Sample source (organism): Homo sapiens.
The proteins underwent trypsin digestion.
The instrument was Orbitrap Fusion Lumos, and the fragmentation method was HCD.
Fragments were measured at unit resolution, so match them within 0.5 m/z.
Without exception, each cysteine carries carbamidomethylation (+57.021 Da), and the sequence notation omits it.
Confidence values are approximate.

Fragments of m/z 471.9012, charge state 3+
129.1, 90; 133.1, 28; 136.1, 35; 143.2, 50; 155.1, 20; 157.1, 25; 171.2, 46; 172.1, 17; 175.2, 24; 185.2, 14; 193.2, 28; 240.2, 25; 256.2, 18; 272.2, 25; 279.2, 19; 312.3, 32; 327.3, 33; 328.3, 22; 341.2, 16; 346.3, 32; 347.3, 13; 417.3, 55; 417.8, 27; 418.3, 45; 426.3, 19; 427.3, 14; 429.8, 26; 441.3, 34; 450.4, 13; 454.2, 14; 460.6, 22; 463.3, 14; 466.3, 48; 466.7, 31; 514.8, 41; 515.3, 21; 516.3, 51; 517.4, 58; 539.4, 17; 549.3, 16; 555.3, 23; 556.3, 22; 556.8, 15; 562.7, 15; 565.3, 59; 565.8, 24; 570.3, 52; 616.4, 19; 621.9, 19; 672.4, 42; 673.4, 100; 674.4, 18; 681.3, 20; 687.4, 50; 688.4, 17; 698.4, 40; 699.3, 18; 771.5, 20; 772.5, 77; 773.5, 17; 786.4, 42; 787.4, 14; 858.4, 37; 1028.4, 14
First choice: [+43.0058]-KITGLCQEEHR
Est. probability: 0.90
Other possibilities: none
Mods: carbamylation on the N-terminus; Precursor mass error: -0.9 ppm; Bond coverage: 9 of 10; Protein: Large ribosomal subunit protein mL66 (MRPS18A, Q9NVS2); Protein positions: 103-113; Protein's organism: Homo sapiens; Precursor neutral mass: 1412.682 Da
Identified fragments:
| m/z | ion |
|---|---|
| 175.2 | y_1 |
| 312.3 | y_2 |
| 441.3 | y_3 |
| 570.3 | y_4 |
| 698.4 | y_5 |
| 858.4 | y_6 |
| 429.8 | y_6^2 |
| 1028.4 | y_8 |
| 514.8 | y_8^2 |
| 565.3 | y_9^2 |
| 621.9 | y_10^2 |
| 143.2 | b_2^2 |
| 681.3 | y_5-17 |
| 426.3 | b_4-17 |
| 539.4 | b_5-17 |
| 466.3 | p-18^3 |
| 699.3 | y_5+i |